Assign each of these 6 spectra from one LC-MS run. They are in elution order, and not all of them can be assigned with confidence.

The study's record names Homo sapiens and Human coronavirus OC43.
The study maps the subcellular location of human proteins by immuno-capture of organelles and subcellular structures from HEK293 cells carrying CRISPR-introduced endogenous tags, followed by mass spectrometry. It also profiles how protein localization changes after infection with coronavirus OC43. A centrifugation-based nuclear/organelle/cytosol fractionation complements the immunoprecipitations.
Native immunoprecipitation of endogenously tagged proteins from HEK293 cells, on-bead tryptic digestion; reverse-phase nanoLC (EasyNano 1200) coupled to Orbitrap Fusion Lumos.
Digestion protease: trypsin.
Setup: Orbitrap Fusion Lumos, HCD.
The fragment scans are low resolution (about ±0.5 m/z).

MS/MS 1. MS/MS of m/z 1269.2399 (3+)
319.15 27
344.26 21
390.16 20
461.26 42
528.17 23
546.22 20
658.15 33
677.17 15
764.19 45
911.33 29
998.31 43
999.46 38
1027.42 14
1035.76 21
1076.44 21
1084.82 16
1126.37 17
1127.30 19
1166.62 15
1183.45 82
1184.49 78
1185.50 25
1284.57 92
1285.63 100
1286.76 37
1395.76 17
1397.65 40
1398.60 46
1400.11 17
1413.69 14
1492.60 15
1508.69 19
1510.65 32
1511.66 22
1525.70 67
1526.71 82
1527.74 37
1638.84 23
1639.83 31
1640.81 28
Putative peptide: STST(ph)PNVHM(ox)VSTTAPMDSNLIQLTGQSFSTDAAGSR (confidence 25%); alternatively STSTPNVHM(ox)VS(ph)TTAPMDSNLIQLTGQSFSTDAAGSR (confidence 20%); alternatively STS(ph)TPNVHM(ox)VSTTAPMDSNLIQLTGQSFSTDAAGSR (confidence 15%); alternatively S(ph)TSTPNVHM(ox)VSTTAPMDSNLIQLTGQSFSTDAAGSR (confidence 10%)
The peaks do not settle the modification site.
Precursor neutral mass: 3804.698 Da
Assigned peaks for the leading candidate: 319.15 = y3 | 390.16 = y4 | 461.26 = y5 | 677.17 = y7 | 764.19 = y8 | 911.33 = y9 | 998.31 = y10 | 1126.37 = y11 | 1183.45 = y12 | 1284.57 = y13 | 1397.65 = y14 | 1525.70 = y15 | 1638.84 = y16 | 1510.65 = b14 | 1508.69 = y15-NH3 | 1492.60 = b14-H2O | 1035.76 = b20-H3PO4^2 | 1395.76 = b26-H2O^2 | 1084.82 = b20^2 or y31^3 | 1184.49 = y12 iso1 | 1511.66 = b14 iso1

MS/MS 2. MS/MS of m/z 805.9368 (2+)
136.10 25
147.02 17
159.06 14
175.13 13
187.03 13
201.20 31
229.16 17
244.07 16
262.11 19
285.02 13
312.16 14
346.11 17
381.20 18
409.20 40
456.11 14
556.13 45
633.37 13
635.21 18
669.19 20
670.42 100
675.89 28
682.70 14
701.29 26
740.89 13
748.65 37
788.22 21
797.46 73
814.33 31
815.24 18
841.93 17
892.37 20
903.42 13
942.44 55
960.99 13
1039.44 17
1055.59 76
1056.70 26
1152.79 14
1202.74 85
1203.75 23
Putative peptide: N(deam)GVHFLQLELINGR (confidence 98%)
Chemical formula: C72H115N21O21
Explained intensity: 63%
Protein: Guanine nucleotide-exchange factor SEC12 (PREB, Q9HCU5)
Protein's organism: Homo sapiens
Precursor neutral mass: 1609.859 Da
Order taken from the database: G2-V3, N12-G13
Assigned peaks: 175.13 = y1 | 346.11 = y3 | 701.29 = y6 | 814.33 = y7 | 942.44 = y8 | 1055.59 = y9 | 1202.74 = y10 | 670.42 = y11^2 | 748.65 = y13^2 | 409.20 = b4 | 556.13 = b5 | 669.19 = b6 | 1039.44 = b9 | 633.37 = b11^2 | 892.37 = b8-H2O | 244.07 = a3 | 381.20 = a4 | 815.24 = y7 iso1 | 1056.70 = y9 iso1 | 1203.75 = y10 iso1

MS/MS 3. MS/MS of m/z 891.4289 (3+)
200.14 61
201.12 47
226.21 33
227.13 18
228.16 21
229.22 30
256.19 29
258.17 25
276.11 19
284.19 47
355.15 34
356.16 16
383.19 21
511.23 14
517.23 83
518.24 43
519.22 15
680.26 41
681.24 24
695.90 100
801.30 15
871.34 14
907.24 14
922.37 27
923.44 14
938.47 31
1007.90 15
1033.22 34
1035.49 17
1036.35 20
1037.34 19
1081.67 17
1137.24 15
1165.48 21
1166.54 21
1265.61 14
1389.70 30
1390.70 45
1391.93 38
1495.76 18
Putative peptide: FQEQFLNVSGMPQELNQYPC(cam)LK via the M+2 peak (confidence 55%); alternatively FQEQFLNVSGMPQELN(deam)QYPC(cam)LK via the M+1 peak (confidence 25%); alternatively FQEQFLNVSGMPQELNQ(deam)YPC(cam)LK via the M+1 peak (confidence 5%)
A deamidated peptide is hard to tell from a heavier isotope of the unmodified one.
Protein: Ral GTPase-activating protein subunit beta (RALGAPB, Q86X10)
Protein's organism: Homo sapiens
Precursor neutral mass: 2671.265 Da (M+2 peak)
Assigned peaks for the leading candidate: 517.23 = y4 | 922.37 = y7 | 1035.49 = y8 | 1389.70 = y11 | 276.11 = b2 | 258.17 = b2-H2O | 680.26 = y5 or b5 | 923.44 = y7 iso1

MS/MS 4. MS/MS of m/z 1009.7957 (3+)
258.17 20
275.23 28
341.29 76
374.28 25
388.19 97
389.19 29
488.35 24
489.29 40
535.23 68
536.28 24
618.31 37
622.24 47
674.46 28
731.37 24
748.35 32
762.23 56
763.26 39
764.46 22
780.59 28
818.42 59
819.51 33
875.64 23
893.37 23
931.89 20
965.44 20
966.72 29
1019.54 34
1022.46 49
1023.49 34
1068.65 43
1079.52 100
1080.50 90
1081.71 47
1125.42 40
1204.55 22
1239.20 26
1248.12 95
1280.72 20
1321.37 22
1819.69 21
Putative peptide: C(pyrocam)MLFSSALVSSHSDNESLGGFSIEDVQK (confidence 70%)
Precursor neutral mass: 3026.365 Da
Assigned peaks: 275.23 = y2 | 374.28 = y3 | 489.29 = y4 | 618.31 = y5 | 731.37 = y6 | 818.42 = y7 | 965.44 = y8 | 1022.46 = y9 | 762.23 = y14^2 | 931.89 = y17^2 | 388.19 = b3 | 535.23 = b4 | 622.24 = b5 | 893.37 = b8 | 258.17 = y2-NH3 | 1079.52 = y10 or b10 | 389.19 = b3 iso1 | 536.28 = b4 iso1 | 1023.49 = y9 iso1

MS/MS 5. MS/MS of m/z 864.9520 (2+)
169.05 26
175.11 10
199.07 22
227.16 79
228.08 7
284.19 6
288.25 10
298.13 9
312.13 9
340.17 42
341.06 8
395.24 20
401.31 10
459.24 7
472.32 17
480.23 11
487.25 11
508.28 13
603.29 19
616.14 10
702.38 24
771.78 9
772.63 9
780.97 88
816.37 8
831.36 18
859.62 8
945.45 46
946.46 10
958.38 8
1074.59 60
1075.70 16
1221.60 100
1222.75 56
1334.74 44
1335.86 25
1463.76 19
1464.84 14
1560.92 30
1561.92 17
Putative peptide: PAPEIFENEVMALLR (confidence 99%)
Chemical formula: C78H125N19O23S
Explained intensity: 74%
Protein: Succinate dehydrogenase assembly factor 2, mitochondrial (SDHAF2, Q9NX18)
Protein's organism: Homo sapiens
Precursor neutral mass: 1727.889 Da
Order taken from the database: none
Assigned peaks: 175.11 = y1 | 288.25 = y2 | 401.31 = y3 | 472.32 = y4 | 603.29 = y5 | 702.38 = y6 | 831.36 = y7 | 945.45 = y8 | 1074.59 = y9 | 1221.60 = y10 | 1334.74 = y11 | 1463.76 = y12 | 1560.92 = y13 | 780.97 = y13^2 | 816.37 = y14^2 | 169.05 = b2 | 395.24 = b4 | 508.28 = b5 | 480.23 = a5 | 946.46 = y8 iso1 | 1075.70 = y9 iso1 | 1222.75 = y10 iso1 | 1335.86 = y11 iso1 | 1464.84 = y12 iso1 | 1561.92 = y13 iso1

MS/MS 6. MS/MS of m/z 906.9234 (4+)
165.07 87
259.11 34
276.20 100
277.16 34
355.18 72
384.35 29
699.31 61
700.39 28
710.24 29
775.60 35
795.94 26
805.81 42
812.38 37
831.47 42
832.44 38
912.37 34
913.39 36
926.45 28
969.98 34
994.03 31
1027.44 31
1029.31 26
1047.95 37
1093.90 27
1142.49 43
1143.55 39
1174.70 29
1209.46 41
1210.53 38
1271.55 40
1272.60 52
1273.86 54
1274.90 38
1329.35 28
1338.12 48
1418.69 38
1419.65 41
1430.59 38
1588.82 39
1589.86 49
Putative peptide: unknown
Precursor neutral mass: 3623.664 Da